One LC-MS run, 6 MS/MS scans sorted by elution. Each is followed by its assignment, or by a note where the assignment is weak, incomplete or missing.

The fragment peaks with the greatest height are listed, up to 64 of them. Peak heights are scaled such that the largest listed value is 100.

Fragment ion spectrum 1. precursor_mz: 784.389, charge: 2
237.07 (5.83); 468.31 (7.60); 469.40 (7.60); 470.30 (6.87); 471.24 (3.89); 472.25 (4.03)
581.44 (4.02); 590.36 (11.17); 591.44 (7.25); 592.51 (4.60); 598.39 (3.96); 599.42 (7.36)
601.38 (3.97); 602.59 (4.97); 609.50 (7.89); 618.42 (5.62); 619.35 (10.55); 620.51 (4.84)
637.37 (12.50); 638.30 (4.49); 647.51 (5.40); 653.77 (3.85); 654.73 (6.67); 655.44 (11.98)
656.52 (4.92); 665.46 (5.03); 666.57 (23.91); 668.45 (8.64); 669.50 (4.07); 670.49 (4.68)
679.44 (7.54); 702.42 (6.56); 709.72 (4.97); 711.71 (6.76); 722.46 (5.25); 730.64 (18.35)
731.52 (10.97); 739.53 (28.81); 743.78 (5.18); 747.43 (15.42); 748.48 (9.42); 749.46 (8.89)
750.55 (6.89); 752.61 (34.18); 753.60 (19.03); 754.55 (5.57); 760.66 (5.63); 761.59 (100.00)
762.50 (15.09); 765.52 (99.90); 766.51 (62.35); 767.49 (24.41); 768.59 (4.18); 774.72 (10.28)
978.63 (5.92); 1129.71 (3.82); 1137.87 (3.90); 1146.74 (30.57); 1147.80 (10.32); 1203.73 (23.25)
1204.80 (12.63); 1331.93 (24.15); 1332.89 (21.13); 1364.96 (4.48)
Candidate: HVKPTNED(+57.02)SEGGIK (very weak)
Matched peaks:
237.07 (5.83) b(2); 468.31 (7.60) unknown; 469.40 (7.60) unknown; 470.30 (6.87) unknown; 471.24 (3.89) unknown; 472.25 (4.03) unknown
581.44 (4.02) unknown; 590.36 (11.17) y(6); 591.44 (7.25) unknown; 592.51 (4.60) unknown; 598.39 (3.96) unknown; 599.42 (7.36) unknown
601.38 (3.97) unknown; 602.59 (4.97) y(11)²⁺; 609.50 (7.89) unknown; 618.42 (5.62) unknown; 619.35 (10.55) unknown; 620.51 (4.84) unknown
637.37 (12.50) unknown; 638.30 (4.49) unknown; 647.51 (5.40) unknown; 653.77 (3.85) unknown; 654.73 (6.67) unknown; 655.44 (11.98) unknown
656.52 (4.92) unknown; 665.46 (5.03) unknown; 666.57 (23.91) y(12)²⁺; 668.45 (8.64) unknown; 669.50 (4.07) unknown; 670.49 (4.68) unknown
679.44 (7.54) unknown; 702.42 (6.56) unknown; 709.72 (4.97) unknown; 711.71 (6.76) unknown; 722.46 (5.25) unknown; 730.64 (18.35) unknown
731.52 (10.97) unknown; 739.53 (28.81) unknown; 743.78 (5.18) unknown; 747.43 (15.42) unknown; 748.48 (9.42) unknown; 749.46 (8.89) unknown
750.55 (6.89) unknown; 752.61 (34.18) unknown; 753.60 (19.03) unknown; 754.55 (5.57) unknown; 760.66 (5.63) unknown; 761.59 (100.00) unknown
762.50 (15.09) unknown; 765.52 (99.90) unknown; 766.51 (62.35) unknown; 767.49 (24.41) unknown; 768.59 (4.18) unknown; 774.72 (10.28) unknown
978.63 (5.92) b(8); 1129.71 (3.82) unknown; 1137.87 (3.90) unknown; 1146.74 (30.57) unknown; 1147.80 (10.32) unknown; 1203.73 (23.25) y(11)
1204.80 (12.63) y(11)+i; 1331.93 (24.15) y(12); 1332.89 (21.13) y(12)+i; 1364.96 (4.48) unknown

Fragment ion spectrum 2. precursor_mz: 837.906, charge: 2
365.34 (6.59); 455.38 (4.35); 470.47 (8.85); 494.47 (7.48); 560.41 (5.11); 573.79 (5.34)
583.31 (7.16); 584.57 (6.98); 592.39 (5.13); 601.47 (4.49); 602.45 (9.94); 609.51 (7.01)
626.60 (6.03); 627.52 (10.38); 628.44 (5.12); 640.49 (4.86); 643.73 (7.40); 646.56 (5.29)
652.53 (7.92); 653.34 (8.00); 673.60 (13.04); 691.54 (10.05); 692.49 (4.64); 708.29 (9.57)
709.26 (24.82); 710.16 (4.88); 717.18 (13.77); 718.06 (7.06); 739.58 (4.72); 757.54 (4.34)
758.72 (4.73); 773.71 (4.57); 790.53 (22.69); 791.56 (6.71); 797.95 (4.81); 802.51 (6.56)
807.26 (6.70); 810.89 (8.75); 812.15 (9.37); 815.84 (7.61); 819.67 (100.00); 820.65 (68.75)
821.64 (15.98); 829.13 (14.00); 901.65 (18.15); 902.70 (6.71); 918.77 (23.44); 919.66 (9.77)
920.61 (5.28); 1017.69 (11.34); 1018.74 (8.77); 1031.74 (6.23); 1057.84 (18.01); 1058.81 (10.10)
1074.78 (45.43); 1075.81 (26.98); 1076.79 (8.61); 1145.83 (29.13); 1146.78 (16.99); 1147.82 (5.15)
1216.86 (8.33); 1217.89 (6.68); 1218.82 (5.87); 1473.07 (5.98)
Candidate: EELSAAGVQYGH(+57.02)QTK (moderate)
Matched peaks:
365.34 (6.59) unknown; 455.38 (4.35) unknown; 470.47 (8.85) unknown; 494.47 (7.48) unknown; 560.41 (5.11) unknown; 573.79 (5.34) unknown
583.31 (7.16) unknown; 584.57 (6.98) unknown; 592.39 (5.13) unknown; 601.47 (4.49) b(6); 602.45 (9.94) unknown; 609.51 (7.01) y(5)-H2O
626.60 (6.03) unknown; 627.52 (10.38) y(5); 628.44 (5.12) y(5)+i; 640.49 (4.86) b(7)-H2O; 643.73 (7.40) unknown; 646.56 (5.29) unknown
652.53 (7.92) y(12)²⁺; 653.34 (8.00) unknown; 673.60 (13.04) unknown; 691.54 (10.05) unknown; 692.49 (4.64) unknown; 708.29 (9.57) unknown
709.26 (24.82) y(13)²⁺; 710.16 (4.88) unknown; 717.18 (13.77) unknown; 718.06 (7.06) unknown; 739.58 (4.72) b(8)-H2O; 757.54 (4.34) b(8)
758.72 (4.73) unknown; 773.71 (4.57) unknown; 790.53 (22.69) y(6); 791.56 (6.71) y(6)+i; 797.95 (4.81) unknown; 802.51 (6.56) unknown
807.26 (6.70) unknown; 810.89 (8.75) unknown; 812.15 (9.37) unknown; 815.84 (7.61) unknown; 819.67 (100.00) unknown; 820.65 (68.75) unknown
821.64 (15.98) unknown; 829.13 (14.00) prec-H2O²⁺; 901.65 (18.15) y(7)-NH3; 902.70 (6.71) y(7)-NH3+i; 918.77 (23.44) y(7); 919.66 (9.77) y(7)+i
920.61 (5.28) unknown; 1017.69 (11.34) y(8); 1018.74 (8.77) y(8)+i; 1031.74 (6.23) b(10)-NH3; 1057.84 (18.01) unknown; 1058.81 (10.10) unknown
1074.78 (45.43) y(9); 1075.81 (26.98) y(9)+i; 1076.79 (8.61) unknown; 1145.83 (29.13) y(10); 1146.78 (16.99) y(10)+i; 1147.82 (5.15) unknown
1216.86 (8.33) y(11); 1217.89 (6.68) y(11)+i; 1218.82 (5.87) unknown; 1473.07 (5.98) unknown

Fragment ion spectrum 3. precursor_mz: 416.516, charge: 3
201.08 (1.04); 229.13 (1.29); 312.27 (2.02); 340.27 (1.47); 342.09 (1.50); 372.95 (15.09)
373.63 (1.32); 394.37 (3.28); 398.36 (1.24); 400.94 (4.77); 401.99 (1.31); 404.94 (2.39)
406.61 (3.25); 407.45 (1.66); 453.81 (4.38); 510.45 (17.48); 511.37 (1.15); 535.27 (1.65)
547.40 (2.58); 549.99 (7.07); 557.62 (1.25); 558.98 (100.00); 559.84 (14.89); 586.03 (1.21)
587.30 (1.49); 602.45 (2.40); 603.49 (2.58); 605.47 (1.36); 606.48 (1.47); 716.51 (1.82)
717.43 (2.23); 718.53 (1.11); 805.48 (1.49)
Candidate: MPLSMTC(+57.02)DHR (very strong)
Explained intensity: 66%
Matched peaks:
201.08 (1.04) unknown; 229.13 (1.29) unknown; 312.27 (2.02) y(2); 340.27 (1.47) unknown; 342.09 (1.50) unknown; 372.95 (15.09) y(9)³⁺
373.63 (1.32) unknown; 394.37 (3.28) unknown; 398.36 (1.24) unknown; 400.94 (4.77) unknown; 401.99 (1.31) unknown; 404.94 (2.39) unknown
406.61 (3.25) unknown; 407.45 (1.66) unknown; 453.81 (4.38) y(7)²⁺; 510.45 (17.48) y(8)²⁺; 511.37 (1.15) unknown; 535.27 (1.65) unknown
547.40 (2.58) unknown; 549.99 (7.07) unknown; 557.62 (1.25) unknown; 558.98 (100.00) y(9)²⁺; 559.84 (14.89) unknown; 586.03 (1.21) unknown
587.30 (1.49) unknown; 602.45 (2.40) unknown; 603.49 (2.58) unknown; 605.47 (1.36) unknown; 606.48 (1.47) unknown; 716.51 (1.82) unknown
717.43 (2.23) unknown; 718.53 (1.11) unknown; 805.48 (1.49) unknown

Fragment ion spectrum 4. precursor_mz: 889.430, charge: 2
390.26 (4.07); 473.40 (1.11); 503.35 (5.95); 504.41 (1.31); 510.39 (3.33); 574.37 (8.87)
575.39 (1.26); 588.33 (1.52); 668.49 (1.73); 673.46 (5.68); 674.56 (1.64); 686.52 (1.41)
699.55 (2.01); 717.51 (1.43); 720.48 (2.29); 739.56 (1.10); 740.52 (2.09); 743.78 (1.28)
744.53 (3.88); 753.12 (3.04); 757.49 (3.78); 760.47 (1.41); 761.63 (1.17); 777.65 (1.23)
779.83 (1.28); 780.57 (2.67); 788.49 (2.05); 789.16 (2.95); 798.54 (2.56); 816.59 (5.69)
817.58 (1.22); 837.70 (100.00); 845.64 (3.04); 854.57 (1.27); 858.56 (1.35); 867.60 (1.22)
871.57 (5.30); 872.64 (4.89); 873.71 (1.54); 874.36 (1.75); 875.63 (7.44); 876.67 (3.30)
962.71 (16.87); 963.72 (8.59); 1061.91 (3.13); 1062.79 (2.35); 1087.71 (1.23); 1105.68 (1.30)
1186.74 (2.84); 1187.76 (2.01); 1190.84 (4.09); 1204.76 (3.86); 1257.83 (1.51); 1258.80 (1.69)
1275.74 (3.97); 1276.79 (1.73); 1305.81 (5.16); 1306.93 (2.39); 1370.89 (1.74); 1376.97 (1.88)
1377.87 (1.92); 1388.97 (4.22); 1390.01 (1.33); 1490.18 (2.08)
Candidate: TTAQADEVSN(+0.98)SVALTNR (strong)
Explained intensity: 36%
Matched peaks:
390.26 (4.07) y(3); 473.40 (1.11) unknown; 503.35 (5.95) y(4); 504.41 (1.31) y(4)+i; 510.39 (3.33) unknown; 574.37 (8.87) y(5)
575.39 (1.26) y(5)+i; 588.33 (1.52) unknown; 668.49 (1.73) unknown; 673.46 (5.68) y(6); 674.56 (1.64) y(6)+i; 686.52 (1.41) unknown
699.55 (2.01) b(7)-H2O; 717.51 (1.43) unknown; 720.48 (2.29) unknown; 739.56 (1.10) unknown; 740.52 (2.09) unknown; 743.78 (1.28) unknown
744.53 (3.88) unknown; 753.12 (3.04) y(14)²⁺; 757.49 (3.78) unknown; 760.47 (1.41) unknown; 761.63 (1.17) unknown; 777.65 (1.23) unknown
779.83 (1.28) unknown; 780.57 (2.67) unknown; 788.49 (2.05) unknown; 789.16 (2.95) unknown; 798.54 (2.56) b(8)-H2O; 816.59 (5.69) b(8)
817.58 (1.22) b(8)+i; 837.70 (100.00) unknown; 845.64 (3.04) unknown; 854.57 (1.27) unknown; 858.56 (1.35) unknown; 867.60 (1.22) unknown
871.57 (5.30) unknown; 872.64 (4.89) unknown; 873.71 (1.54) unknown; 874.36 (1.75) unknown; 875.63 (7.44) unknown; 876.67 (3.30) unknown
962.71 (16.87) y(9); 963.72 (8.59) y(9)+i; 1061.91 (3.13) y(10); 1062.79 (2.35) y(10)+i; 1087.71 (1.23) unknown; 1105.68 (1.30) unknown
1186.74 (2.84) b(12)-H2O; 1187.76 (2.01) unknown; 1190.84 (4.09) y(11); 1204.76 (3.86) b(12); 1257.83 (1.51) unknown; 1258.80 (1.69) unknown
1275.74 (3.97) b(13); 1276.79 (1.73) b(13)+i; 1305.81 (5.16) y(12); 1306.93 (2.39) y(12)+i; 1370.89 (1.74) unknown; 1376.97 (1.88) unknown
1377.87 (1.92) unknown; 1388.97 (4.22) b(14); 1390.01 (1.33) b(14)+i; 1490.18 (2.08) unknown

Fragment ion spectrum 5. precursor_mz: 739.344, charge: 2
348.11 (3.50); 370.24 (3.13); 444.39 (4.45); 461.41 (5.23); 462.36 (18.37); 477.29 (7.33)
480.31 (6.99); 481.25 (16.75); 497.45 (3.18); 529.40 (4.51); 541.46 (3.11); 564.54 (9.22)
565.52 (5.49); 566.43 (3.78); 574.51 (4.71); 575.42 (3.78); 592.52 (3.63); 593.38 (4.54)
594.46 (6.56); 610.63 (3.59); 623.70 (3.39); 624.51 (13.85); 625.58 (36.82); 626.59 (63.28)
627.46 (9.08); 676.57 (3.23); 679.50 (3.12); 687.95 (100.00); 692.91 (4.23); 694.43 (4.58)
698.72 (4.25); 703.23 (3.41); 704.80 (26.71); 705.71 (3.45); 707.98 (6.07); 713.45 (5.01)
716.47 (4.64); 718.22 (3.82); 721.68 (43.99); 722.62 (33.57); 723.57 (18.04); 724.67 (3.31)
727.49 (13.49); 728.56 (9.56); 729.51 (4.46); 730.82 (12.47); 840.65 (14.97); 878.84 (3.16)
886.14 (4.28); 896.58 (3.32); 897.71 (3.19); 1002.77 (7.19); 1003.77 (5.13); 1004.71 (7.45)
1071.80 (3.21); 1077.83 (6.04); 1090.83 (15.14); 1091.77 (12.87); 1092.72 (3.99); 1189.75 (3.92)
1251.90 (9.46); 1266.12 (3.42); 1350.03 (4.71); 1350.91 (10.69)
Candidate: NSSVSYLYSSNEK (moderate)
Matched peaks:
348.11 (3.50) unknown; 370.24 (3.13) b(4)-H2O; 444.39 (4.45) unknown; 461.41 (5.23) unknown; 462.36 (18.37) unknown; 477.29 (7.33) y(4)
480.31 (6.99) unknown; 481.25 (16.75) unknown; 497.45 (3.18) unknown; 529.40 (4.51) unknown; 541.46 (3.11) unknown; 564.54 (9.22) y(5)
565.52 (5.49) unknown; 566.43 (3.78) unknown; 574.51 (4.71) unknown; 575.42 (3.78) unknown; 592.52 (3.63) unknown; 593.38 (4.54) unknown
594.46 (6.56) unknown; 610.63 (3.59) unknown; 623.70 (3.39) unknown; 624.51 (13.85) unknown; 625.58 (36.82) unknown; 626.59 (63.28) unknown
627.46 (9.08) unknown; 676.57 (3.23) unknown; 679.50 (3.12) unknown; 687.95 (100.00) unknown; 692.91 (4.23) unknown; 694.43 (4.58) unknown
698.72 (4.25) unknown; 703.23 (3.41) unknown; 704.80 (26.71) unknown; 705.71 (3.45) unknown; 707.98 (6.07) unknown; 713.45 (5.01) unknown
716.47 (4.64) unknown; 718.22 (3.82) unknown; 721.68 (43.99) unknown; 722.62 (33.57) unknown; 723.57 (18.04) unknown; 724.67 (3.31) unknown
727.49 (13.49) y(6); 728.56 (9.56) unknown; 729.51 (4.46) unknown; 730.82 (12.47) prec-H2O²⁺; 840.65 (14.97) y(7); 878.84 (3.16) unknown
886.14 (4.28) unknown; 896.58 (3.32) b(8)-H2O; 897.71 (3.19) unknown; 1002.77 (7.19) unknown; 1003.77 (5.13) unknown; 1004.71 (7.45) unknown
1071.80 (3.21) b(10)-NH3; 1077.83 (6.04) unknown; 1090.83 (15.14) y(9); 1091.77 (12.87) y(9)+i; 1092.72 (3.99) unknown; 1189.75 (3.92) y(10)
1251.90 (9.46) unknown; 1266.12 (3.42) unknown; 1350.03 (4.71) unknown; 1350.91 (10.69) unknown

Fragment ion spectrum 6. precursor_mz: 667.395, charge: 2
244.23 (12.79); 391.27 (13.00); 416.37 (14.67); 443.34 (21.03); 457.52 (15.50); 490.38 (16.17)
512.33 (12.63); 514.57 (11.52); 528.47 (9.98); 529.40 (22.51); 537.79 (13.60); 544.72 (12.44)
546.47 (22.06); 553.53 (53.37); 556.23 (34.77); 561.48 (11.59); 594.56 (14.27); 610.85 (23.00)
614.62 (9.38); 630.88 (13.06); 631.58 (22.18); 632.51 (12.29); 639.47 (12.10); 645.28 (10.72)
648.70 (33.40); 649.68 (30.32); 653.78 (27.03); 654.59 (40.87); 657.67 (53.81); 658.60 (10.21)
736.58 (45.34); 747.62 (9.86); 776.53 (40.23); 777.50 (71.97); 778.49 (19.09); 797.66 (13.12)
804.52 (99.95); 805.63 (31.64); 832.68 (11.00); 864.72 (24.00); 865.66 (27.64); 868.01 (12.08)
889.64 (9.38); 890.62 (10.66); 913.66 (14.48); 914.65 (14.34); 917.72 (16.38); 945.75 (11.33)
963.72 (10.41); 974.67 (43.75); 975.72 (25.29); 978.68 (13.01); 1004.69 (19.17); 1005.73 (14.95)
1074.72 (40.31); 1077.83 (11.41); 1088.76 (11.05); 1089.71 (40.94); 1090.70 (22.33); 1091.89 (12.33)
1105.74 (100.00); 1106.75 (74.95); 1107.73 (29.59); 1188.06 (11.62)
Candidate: IENIKPHLELK (strong)
Explained intensity: 11%
Matched peaks:
244.23 (12.79) unknown; 391.27 (13.00) unknown; 416.37 (14.67) unknown; 443.34 (21.03) unknown; 457.52 (15.50) unknown; 490.38 (16.17) unknown
512.33 (12.63) unknown; 514.57 (11.52) unknown; 528.47 (9.98) unknown; 529.40 (22.51) unknown; 537.79 (13.60) unknown; 544.72 (12.44) unknown
546.47 (22.06) y(9)²⁺; 553.53 (53.37) unknown; 556.23 (34.77) unknown; 561.48 (11.59) unknown; 594.56 (14.27) unknown; 610.85 (23.00) unknown
614.62 (9.38) unknown; 630.88 (13.06) unknown; 631.58 (22.18) unknown; 632.51 (12.29) unknown; 639.47 (12.10) y(5); 645.28 (10.72) unknown
648.70 (33.40) unknown; 649.68 (30.32) unknown; 653.78 (27.03) unknown; 654.59 (40.87) unknown; 657.67 (53.81) unknown; 658.60 (10.21) unknown
736.58 (45.34) y(6); 747.62 (9.86) unknown; 776.53 (40.23) unknown; 777.50 (71.97) unknown; 778.49 (19.09) unknown; 797.66 (13.12) unknown
804.52 (99.95) unknown; 805.63 (31.64) unknown; 832.68 (11.00) b(7); 864.72 (24.00) y(7); 865.66 (27.64) unknown; 868.01 (12.08) unknown
889.64 (9.38) unknown; 890.62 (10.66) unknown; 913.66 (14.48) unknown; 914.65 (14.34) unknown; 917.72 (16.38) unknown; 945.75 (11.33) b(8)
963.72 (10.41) unknown; 974.67 (43.75) unknown; 975.72 (25.29) unknown; 978.68 (13.01) unknown; 1004.69 (19.17) unknown; 1005.73 (14.95) unknown
1074.72 (40.31) b(9); 1077.83 (11.41) unknown; 1088.76 (11.05) unknown; 1089.71 (40.94) unknown; 1090.70 (22.33) unknown; 1091.89 (12.33) unknown
1105.74 (100.00) unknown; 1106.75 (74.95) unknown; 1107.73 (29.59) unknown; 1188.06 (11.62) unknown

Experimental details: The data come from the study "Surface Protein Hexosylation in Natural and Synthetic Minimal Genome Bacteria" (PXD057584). The study's record names Mycoplasmoides genitalium G37 and Mycoplasma mycoides subsp. capri str. GM12. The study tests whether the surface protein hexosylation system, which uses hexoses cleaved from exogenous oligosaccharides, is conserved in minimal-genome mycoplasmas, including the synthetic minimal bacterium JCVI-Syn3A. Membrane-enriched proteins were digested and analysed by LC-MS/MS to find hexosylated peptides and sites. Conditions of this sample: strain: JCVI-Syn3A; material: membrane-enriched cell fraction; genotype: synthetic minimal genome; medium: SP4 medium with 3 mg/mL maltose; time: stationary phase; extract: trypsin/Lys-C digest, C18 cleanup. The digest was prepared with trypsin. Acquired on LTQ Orbitrap Velos Pro. The fragment scans are low resolution (about ±0.5 m/z).